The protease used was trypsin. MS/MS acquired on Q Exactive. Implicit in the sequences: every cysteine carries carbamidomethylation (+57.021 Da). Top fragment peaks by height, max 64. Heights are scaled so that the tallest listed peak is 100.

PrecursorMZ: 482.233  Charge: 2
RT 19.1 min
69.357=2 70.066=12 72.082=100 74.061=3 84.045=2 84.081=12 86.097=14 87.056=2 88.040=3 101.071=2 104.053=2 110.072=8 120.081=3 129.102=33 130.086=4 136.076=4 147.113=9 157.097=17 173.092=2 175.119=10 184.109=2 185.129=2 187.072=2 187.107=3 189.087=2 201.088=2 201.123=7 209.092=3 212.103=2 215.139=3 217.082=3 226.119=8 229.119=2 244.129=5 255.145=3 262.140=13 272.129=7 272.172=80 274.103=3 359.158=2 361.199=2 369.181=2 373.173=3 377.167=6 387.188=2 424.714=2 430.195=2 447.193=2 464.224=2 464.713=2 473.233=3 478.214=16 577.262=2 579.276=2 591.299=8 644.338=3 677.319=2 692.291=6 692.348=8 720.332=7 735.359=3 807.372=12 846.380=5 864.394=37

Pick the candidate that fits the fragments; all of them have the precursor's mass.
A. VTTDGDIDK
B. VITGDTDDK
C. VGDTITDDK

VGDTITDDK, option C.

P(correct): 0.99
Annotation: imm(V) = 72.08, imm(T) = 74.06, imm(K-NH3) = 84.08, imm(L/I) = 86.10, imm(D) = 88.04, a2 = 129.10, y1-NH3 = 130.09, y1 = 147.11, b2 = 157.10, internal DT-CO = 189.09, internal TI = 215.14, internal DT = 217.08, a3 = 244.13, y2 = 262.14, internal GDT = 274.10, y3-H2O = 359.16, b4 = 373.17, y3 = 377.17, internal GDTI = 387.19, precursor-H2O(2+) = 473.23, y4 = 478.21, y5 = 591.30, y6 = 692.35, y7 = 807.37, y8-H2O = 846.38, y8 = 864.39